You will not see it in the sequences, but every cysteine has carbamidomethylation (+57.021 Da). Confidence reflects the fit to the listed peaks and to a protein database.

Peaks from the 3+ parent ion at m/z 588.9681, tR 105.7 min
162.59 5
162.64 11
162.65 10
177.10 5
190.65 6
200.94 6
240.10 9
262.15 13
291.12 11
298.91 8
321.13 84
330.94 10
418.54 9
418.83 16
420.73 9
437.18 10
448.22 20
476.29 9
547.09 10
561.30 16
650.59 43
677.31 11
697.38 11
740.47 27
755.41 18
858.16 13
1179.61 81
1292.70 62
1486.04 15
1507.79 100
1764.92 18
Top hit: EQNTLSRIFN(+0.98)LGESR
Probability: 80%
Not ruled out: EQNTLSR(+0.98)IFNLGESR (prob. 10%)
Measured neutral mass: 1763.882 Da
Ions assigned for the leading candidate: b2-H2O = 240.10 | y2 = 262.15 | y4 = 448.22 | y5 = 561.30 | y12(2+) = 697.38 | y10 = 1179.61 | y11 = 1292.70 | y13 = 1507.79

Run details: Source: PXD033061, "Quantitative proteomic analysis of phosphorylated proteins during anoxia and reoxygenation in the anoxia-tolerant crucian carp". The specimen is from Carassius carassius. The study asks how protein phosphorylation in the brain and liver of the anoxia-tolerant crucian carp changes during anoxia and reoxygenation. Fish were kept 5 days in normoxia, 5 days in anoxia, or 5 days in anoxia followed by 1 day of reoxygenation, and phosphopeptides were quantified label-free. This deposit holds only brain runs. Sample details: material: brain; extract: phosphopeptides (TiO2 enrichment). Proteolysis: trypsin. The instrument was Q Exactive.